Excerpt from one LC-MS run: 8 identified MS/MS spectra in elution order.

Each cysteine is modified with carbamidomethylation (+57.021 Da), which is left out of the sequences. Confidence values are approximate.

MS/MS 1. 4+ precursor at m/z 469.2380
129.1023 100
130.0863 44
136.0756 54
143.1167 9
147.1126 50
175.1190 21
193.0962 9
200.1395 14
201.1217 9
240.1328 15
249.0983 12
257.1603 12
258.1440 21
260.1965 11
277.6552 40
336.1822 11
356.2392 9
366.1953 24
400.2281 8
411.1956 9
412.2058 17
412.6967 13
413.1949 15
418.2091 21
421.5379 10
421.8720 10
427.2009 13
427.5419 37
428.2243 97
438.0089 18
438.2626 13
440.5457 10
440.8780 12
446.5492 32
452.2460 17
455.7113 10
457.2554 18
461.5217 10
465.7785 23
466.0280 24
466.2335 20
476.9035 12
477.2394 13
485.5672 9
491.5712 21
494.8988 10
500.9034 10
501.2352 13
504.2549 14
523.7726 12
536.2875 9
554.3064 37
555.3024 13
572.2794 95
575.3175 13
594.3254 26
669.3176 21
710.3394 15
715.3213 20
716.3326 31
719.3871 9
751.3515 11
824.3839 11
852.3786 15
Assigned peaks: 129.1023 [y1-H2O] | 130.0863 [y1-NH3] | 136.0756 [immonium Y] | 147.1126 [y1] | 257.1603 [y2-H2O] | 258.1440 [y2-NH3] | 336.1822 [b6++] | 366.1953 [y6++] | 400.2281 [a4] | 411.1956 [b4-NH3] | 427.5419 [b11+++] | 428.2243 [b4] | 446.5492 [b12+++] | 500.9034 [b13+++] | 501.2352 [b13+++ 13C] | 504.2549 [int. SRPY] | 572.2794 [b10++] | 594.3254 [y5] | 669.3176 [b12++]
Candidates, best first:
1. RVGDSRPYPDHGYVQK - 99%
Bonds covered: 7 of 15

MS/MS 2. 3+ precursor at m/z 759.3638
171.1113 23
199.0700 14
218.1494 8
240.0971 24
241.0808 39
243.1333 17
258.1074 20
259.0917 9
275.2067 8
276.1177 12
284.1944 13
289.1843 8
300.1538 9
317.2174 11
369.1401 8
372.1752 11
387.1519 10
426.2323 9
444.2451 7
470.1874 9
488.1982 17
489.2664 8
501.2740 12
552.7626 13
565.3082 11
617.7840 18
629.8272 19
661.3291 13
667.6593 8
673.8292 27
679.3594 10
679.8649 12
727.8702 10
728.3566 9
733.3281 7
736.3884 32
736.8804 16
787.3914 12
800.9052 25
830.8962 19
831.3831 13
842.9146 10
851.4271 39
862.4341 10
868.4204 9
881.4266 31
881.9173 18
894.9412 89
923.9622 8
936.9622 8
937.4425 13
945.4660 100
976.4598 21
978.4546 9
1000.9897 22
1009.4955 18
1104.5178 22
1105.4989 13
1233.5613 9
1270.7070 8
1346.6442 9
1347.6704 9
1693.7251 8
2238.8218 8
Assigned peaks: 240.0971 [int. EQ-H2O] | 241.0808 [b2-H2O] | 258.1074 [int. EQ] | 259.0917 [b2] | 369.1401 [b3-H2O] | 387.1519 [b3] | 470.1874 [b4-H2O] | 488.1982 [b4] | 501.2740 [y8++] | 565.3082 [y9++] | 629.8272 [y10++] | 679.3594 [y11++] | 679.8649 [y11++ 13C] | 727.8702 [y12-NH3++] | 736.3884 [y12++] | 800.9052 [y13++] | 842.9146 [y14-NH3++] | 851.4271 [y14++] | 894.9412 [y15++] | 936.9622 [y16-NH3++] | 945.4660 [y16++] | 1000.9897 [y17-NH3++] | 1009.4955 [y17++]
Candidates, best first:
1. [+42.0106]-SEQTSTENVEQSTERPQRK - 99%
Bonds covered: 10 of 18

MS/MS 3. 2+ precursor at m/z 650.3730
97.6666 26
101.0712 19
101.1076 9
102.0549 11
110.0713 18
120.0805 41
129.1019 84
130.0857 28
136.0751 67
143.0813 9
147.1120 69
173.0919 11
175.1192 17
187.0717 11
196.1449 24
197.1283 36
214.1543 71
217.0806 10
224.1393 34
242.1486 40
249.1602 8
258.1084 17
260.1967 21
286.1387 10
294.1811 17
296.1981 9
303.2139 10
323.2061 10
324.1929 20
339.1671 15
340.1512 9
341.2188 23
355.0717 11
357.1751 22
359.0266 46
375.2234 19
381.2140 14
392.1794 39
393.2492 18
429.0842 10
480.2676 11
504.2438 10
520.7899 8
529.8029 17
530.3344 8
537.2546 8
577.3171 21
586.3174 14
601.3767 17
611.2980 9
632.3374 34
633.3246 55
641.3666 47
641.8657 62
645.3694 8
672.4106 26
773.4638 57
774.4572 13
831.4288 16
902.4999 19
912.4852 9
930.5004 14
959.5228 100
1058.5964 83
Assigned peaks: 101.0712 [a1] | 101.1076 [immonium K] | 102.0549 [immonium E] | 129.1019 [y1-H2O] | 130.0857 [y1-NH3] | 143.0813 [int. AA] | 147.1120 [y1] | 173.0919 [int. TA] | 187.0717 [int. GE] | 214.1543 [a2] | 224.1393 [b2-H2O] | 242.1486 [b2] | 286.1387 [int. VGE] | 303.2139 [y2] | 323.2061 [b3-H2O] | 324.1929 [b3-NH3] | 341.2188 [b3] | 381.2140 [b4-NH3] | 480.2676 [y9++] | 520.7899 [y10-H2O++] | 529.8029 [y10++] | 530.3344 [y4] | 577.3171 [b11++] | 601.3767 [y5] | 611.2980 [b6-NH3] | 641.3666 [prec-H2O++] | 641.8657 [prec-NH3++] | 672.4106 [y6] | 773.4638 [y7] | 902.4999 [y8] | 959.5228 [y9] | 1058.5964 [y10]
Candidates, best first:
1. QLVGETAANIRK - 99%
Bonds covered: 9 of 11

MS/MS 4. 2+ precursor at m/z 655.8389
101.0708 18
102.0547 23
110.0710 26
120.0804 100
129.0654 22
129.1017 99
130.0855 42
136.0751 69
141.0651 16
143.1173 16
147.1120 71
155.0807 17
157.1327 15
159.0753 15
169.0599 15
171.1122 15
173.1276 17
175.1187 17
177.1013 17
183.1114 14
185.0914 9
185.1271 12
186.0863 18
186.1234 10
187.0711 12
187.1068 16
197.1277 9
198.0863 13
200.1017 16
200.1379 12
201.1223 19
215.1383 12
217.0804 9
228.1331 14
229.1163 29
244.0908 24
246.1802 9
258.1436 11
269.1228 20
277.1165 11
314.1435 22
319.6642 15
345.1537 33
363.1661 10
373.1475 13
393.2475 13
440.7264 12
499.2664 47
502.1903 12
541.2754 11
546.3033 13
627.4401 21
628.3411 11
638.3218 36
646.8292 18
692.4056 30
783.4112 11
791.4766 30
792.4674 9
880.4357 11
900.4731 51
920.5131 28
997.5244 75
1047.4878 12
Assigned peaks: 102.0547 [a1] | 120.0804 [immonium F] | 129.1017 [y1-H2O] | 130.0855 [y1-NH3] | 147.1120 [y1] | 159.0753 [a2] | 169.0599 [b2-H2O] | 187.0711 [b2] | 244.0908 [b3] | 246.1802 [y2] | 373.1475 [b4-H2O] | 393.2475 [y3] | 502.1903 [b5-H2O] | 646.8292 [prec-H2O++] | 692.4056 [y6] | 791.4766 [y7] | 920.5131 [y8] | 1047.4878 [b10-H2O]
Candidates, best first:
1. EGGFEVNGKFVK - 99%
Bonds covered: 8 of 11

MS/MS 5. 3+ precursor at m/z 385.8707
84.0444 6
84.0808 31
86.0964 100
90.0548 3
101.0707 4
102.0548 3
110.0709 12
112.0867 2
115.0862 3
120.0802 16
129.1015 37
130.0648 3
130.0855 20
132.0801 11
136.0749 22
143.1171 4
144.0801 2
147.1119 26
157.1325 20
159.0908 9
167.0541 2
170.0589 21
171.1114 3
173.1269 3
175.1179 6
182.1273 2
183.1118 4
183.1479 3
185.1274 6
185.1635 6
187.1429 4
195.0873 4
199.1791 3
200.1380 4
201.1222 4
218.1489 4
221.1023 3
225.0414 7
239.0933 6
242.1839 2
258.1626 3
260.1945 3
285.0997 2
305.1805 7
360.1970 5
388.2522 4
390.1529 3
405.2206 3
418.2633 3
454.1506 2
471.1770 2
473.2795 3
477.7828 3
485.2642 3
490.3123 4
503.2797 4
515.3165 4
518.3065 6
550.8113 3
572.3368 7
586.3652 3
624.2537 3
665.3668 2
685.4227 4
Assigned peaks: 84.0808 [immonium K-NH3] | 86.0964 [immonium L/I] | 110.0709 [immonium H] | 129.1015 [y1-H2O] | 130.0855 [y1-NH3] | 147.1119 [y1] | 159.0908 [immonium W] | 200.1380 [y2-H2O] | 201.1222 [y2-NH3] | 218.1489 [y2] | 258.1626 [y5++] | 305.1805 [y3] | 405.2206 [int. HLGP] | 418.2633 [y4] | 471.1770 [b3] | 485.2642 [y9++] | 515.3165 [y5] | 572.3368 [y6] | 685.4227 [y7]
Candidates, best first:
1. WM[+15.9949]HLGPLSAK - 99%
Bonds covered: 8 of 9

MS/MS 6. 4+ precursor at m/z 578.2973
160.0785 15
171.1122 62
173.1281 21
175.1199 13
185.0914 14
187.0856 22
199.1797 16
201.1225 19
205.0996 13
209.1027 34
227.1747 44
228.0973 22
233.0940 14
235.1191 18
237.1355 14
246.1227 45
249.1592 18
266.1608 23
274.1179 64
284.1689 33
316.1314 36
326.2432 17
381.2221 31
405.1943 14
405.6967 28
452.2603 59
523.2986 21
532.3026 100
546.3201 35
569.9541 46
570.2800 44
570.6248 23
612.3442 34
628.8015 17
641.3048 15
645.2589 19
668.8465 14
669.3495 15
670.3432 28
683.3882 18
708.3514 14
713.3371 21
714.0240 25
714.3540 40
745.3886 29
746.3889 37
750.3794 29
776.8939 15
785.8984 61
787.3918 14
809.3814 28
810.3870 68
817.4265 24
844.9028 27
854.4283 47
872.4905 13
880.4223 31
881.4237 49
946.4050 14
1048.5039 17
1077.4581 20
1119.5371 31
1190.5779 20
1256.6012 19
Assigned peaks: 171.1122 [b2] | 266.1608 [y2-H2O] | 284.1689 [y2] | 381.2221 [y3] | 452.2603 [y4] | 523.2986 [y9-H2O++] | 532.3026 [y9++] | 569.9541 [y15+++] | 668.8465 [y12++] | 669.3495 [y12++ 13C] | 670.3432 [y18+++] | 714.0240 [y19+++] | 714.3540 [y19+++ 13C] | 750.3794 [y13++] | 776.8939 [y14-H2O++] | 785.8984 [y14++] | 854.4283 [y15++]
Candidates, best first:
1. GLMTTVHAYTGDQRLVDAPHK - 99%
Bonds covered: 10 of 20

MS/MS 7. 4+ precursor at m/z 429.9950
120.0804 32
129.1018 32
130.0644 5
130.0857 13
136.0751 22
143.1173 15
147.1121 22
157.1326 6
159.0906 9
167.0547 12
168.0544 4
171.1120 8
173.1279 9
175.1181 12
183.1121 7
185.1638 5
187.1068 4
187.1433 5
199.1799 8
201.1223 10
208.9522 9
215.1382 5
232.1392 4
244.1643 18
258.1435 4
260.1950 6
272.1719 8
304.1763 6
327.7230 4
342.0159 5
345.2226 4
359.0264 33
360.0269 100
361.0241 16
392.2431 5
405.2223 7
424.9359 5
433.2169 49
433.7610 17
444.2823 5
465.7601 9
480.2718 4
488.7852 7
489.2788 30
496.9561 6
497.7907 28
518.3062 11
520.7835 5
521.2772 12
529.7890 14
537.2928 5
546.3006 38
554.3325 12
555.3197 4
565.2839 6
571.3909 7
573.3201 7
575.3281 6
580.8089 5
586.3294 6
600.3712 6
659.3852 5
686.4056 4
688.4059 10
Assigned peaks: 120.0804 [immonium F] | 175.1181 [y1] | 272.1719 [y2] | 304.1763 [b2] | 327.7230 [y5++] | 392.2431 [y6++] | 405.2223 [a3] | 433.2169 [b3] | 433.7610 [y7-CH4SO++] | 465.7601 [y7++] | 497.7907 [y8-CH4SO++] | 518.3062 [a4] | 520.7835 [y8-H2O++] | 521.2772 [y8-NH3++] | 529.7890 [y8++] | 546.3006 [b4] | 554.3325 [y9-CH4SO++] | 586.3294 [y9++] | 659.3852 [b5]
Candidates, best first:
1. RFEILQM[+15.9949]ELLRPR - 99%
Bonds covered: 9 of 12

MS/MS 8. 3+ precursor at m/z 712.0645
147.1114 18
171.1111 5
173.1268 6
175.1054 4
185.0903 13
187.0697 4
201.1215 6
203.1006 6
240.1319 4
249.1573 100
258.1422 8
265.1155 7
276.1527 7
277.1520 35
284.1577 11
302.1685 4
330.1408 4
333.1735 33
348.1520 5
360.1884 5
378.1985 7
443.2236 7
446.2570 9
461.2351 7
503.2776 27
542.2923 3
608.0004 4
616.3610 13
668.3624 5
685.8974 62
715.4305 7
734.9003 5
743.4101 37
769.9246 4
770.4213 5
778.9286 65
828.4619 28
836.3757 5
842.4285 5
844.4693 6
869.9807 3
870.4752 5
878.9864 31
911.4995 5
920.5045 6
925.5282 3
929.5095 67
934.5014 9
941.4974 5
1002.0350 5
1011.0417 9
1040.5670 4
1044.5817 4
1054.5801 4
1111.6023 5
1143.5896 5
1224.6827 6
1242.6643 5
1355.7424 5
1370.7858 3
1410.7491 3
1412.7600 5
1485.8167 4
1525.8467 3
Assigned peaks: 147.1114 [y1] | 171.1111 [int. VA] | 173.1268 [int. TV-CO] | 175.1054 [int. TT-CO] | 185.0903 [int. TT-H2O] | 187.0697 [int. AD] | 201.1215 [int. TV] | 203.1006 [int. TT] | 249.1573 [a2] | 258.1422 [y2-H2O] | 265.1155 [int. YT] | 276.1527 [y2] | 277.1520 [b2] | 284.1577 [int. TTV-H2O] | 302.1685 [int. TTV] | 333.1735 [y3] | 360.1884 [b3-H2O] | 378.1985 [b3] | 446.2570 [y4] | 461.2351 [b4-H2O] | 503.2776 [y5] | 616.3610 [y6] | 685.8974 [y13++] | 715.4305 [y7] | 734.9003 [y14-NH3++] | 743.4101 [y14++] | 769.9246 [y15-H2O++] | 770.4213 [y15-NH3++] | 778.9286 [y15++] | 828.4619 [y16++] | 844.4693 [y8] | 869.9807 [y17-H2O++] | 870.4752 [y17-NH3++] | 878.9864 [y17++] | 920.5045 [y18-H2O++] | 925.5282 [y9-H2O] | 929.5095 [y18++] | 1002.0350 [y19-H2O++] | 1011.0417 [y19++] | 1044.5817 [y10] | 1370.7858 [y13] | 1485.8167 [y14]
Candidates, best first:
1. LYTTVADGLRTVEVLGLGEK - 99%
Bonds covered: 16 of 19

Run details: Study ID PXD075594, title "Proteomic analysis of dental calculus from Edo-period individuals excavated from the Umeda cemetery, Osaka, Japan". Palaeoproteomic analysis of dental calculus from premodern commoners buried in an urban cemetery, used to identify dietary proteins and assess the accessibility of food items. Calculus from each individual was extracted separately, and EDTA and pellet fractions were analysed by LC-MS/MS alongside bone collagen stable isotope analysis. Sample conditions: organism: Homo sapiens; material: dental calculus (archaeological). Proteins were cut into peptides with trypsin. Spectra were recorded on Q Exactive Plus using HCD fragmentation.